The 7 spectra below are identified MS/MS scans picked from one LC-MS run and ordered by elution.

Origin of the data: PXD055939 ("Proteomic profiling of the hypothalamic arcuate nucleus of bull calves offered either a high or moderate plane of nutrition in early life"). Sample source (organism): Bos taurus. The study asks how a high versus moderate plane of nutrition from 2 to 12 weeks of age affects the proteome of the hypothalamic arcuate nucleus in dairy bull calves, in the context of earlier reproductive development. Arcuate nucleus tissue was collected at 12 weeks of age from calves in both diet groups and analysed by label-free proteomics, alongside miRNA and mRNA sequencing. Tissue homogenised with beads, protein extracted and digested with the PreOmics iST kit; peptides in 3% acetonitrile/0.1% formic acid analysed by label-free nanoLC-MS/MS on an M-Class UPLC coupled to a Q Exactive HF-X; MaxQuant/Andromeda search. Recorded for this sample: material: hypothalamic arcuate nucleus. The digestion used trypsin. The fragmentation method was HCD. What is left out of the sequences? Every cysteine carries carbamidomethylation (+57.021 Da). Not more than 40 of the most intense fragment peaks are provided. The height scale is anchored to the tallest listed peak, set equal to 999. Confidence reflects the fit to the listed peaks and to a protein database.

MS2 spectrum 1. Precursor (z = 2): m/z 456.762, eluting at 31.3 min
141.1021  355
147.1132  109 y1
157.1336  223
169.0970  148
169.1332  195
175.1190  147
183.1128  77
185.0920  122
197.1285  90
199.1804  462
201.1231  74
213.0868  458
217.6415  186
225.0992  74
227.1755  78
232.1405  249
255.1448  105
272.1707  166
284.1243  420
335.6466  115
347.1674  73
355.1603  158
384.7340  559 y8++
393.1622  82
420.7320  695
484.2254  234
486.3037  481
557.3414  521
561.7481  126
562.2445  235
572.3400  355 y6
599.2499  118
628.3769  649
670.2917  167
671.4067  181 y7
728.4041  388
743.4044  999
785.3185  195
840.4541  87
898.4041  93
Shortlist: {"GSPVGSPALK": "90%"}
Protein: FRAS1-related extracellular matrix protein 2 (FREM2, F1MFH3)
Neutral mass: 911.509 Da
Order not shown by the fragments: G1-S2, G5-L9
Probable co-eluting peptide: APDAATLPR (2+), giving b2 169.10, y1 175.12, y2 272.17, b3 284.12, b4 355.16, y4 486.30, y5 557.34, y6 628.38, y7 743.40, y8 840.45

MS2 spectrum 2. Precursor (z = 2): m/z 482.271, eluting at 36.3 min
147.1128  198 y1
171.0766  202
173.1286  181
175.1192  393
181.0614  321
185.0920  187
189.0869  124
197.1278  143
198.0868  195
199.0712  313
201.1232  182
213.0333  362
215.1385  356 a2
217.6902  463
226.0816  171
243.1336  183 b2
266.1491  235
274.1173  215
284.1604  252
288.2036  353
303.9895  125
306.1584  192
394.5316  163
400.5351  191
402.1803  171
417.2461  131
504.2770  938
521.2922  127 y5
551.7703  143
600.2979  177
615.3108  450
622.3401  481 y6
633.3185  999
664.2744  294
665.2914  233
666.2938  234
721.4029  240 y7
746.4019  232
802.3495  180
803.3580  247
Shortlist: {"ELVTSSLSK": "90%"}
Protein: Cholesterol transporter ABCA5 (ABCA5, A0A3Q1LUC2)
Neutral mass: 962.527 Da
Order not shown by the fragments: E1-L2, S5-S8

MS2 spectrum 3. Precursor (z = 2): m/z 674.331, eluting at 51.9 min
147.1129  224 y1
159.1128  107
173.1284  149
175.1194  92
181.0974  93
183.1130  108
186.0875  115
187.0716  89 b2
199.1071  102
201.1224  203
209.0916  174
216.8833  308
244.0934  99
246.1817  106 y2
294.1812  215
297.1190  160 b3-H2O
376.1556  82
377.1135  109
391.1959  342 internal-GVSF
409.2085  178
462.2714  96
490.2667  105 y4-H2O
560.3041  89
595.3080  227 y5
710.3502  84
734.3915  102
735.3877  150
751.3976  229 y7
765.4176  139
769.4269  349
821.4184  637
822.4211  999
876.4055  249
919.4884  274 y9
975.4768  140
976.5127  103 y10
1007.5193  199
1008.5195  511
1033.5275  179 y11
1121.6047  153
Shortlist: {"EGQGGPAGVSFDVK": "99%"}
Protein: Synemin (SYNM, E1BIS6)
Neutral mass: 1346.647 Da
Order not shown by the fragments: E1-G2, P6-A7, G8-V9, S10-D12

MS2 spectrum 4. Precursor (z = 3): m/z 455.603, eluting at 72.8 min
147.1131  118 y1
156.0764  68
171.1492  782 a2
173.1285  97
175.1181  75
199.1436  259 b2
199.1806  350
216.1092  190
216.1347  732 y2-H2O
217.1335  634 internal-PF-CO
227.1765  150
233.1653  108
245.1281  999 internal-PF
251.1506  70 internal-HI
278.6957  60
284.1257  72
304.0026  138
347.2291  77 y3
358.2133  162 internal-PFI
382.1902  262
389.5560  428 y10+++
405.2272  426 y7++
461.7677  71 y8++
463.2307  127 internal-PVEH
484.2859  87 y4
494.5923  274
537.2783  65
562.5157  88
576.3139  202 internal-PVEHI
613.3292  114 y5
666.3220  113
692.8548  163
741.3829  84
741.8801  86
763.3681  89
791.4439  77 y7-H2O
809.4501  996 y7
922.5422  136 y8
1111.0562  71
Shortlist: {"VVPFIPVEHISK": "99%"}
Protein: GDNF family receptor alpha-1 (GFRA1, A0A3Q1N8H3)
Neutral mass: 1363.787 Da
Order not shown by the fragments: P3-F4, P6-V7, I10-S11

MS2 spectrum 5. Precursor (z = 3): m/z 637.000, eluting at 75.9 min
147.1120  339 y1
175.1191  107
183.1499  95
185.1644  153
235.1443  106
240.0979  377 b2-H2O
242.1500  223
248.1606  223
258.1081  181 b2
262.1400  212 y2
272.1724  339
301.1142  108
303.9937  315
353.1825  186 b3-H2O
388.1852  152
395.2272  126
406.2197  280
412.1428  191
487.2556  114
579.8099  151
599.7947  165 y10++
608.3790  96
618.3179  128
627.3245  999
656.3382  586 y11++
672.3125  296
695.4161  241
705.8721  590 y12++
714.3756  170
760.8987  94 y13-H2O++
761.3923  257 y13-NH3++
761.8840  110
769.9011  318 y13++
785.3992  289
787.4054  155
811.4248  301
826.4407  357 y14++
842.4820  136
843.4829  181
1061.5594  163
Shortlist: {"EQLQVLNDRFAGYIDK": "90%"}
Protein: Neurofilament heavy polypeptide (NEFH, A0AAA9TL86)
Neutral mass: 1907.978 Da
Order not shown by the fragments: E1-Q2, N7-I14

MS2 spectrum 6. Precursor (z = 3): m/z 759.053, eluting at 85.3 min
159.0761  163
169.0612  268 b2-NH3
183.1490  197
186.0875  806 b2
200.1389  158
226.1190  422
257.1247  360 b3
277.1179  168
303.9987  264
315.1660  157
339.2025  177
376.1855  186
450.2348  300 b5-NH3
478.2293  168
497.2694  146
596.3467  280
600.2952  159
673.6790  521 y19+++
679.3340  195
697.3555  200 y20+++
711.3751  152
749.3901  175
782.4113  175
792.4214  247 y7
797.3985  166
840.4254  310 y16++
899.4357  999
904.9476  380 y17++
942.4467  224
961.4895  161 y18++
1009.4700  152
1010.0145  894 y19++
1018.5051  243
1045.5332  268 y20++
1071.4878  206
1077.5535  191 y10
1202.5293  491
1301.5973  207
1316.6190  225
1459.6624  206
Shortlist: {"GQAPLESSLDSLGDISLDSSRK": "90%"}
Protein: Nuclear mitotic apparatus protein 1 (NUMA1, A0ABI0P0E9)
Neutral mass: 2274.137 Da
Order not shown by the fragments: G1-Q2, S7-L12, G13-I15, S16-K22

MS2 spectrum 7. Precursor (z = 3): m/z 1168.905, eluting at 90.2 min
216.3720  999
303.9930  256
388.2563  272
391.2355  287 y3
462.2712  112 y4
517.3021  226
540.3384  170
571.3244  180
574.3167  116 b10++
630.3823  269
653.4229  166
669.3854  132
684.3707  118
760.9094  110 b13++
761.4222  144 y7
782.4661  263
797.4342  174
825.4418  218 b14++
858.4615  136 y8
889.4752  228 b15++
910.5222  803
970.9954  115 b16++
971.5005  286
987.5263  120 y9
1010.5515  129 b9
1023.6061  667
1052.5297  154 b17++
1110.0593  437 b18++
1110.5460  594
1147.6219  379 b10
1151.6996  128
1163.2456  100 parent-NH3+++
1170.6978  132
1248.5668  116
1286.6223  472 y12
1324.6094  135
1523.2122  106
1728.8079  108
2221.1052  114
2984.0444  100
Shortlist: {"RIEVEQALAHPYLEQYYDPSDEPVAEAPFK": "90%"}
Protein: Mitogen-activated protein kinase 1 (MAPK1, P46196)
Neutral mass: 3503.693 Da
Order not shown by the fragments: R1-A9, P11-L13, P19-D21, V24-E26, P28-K30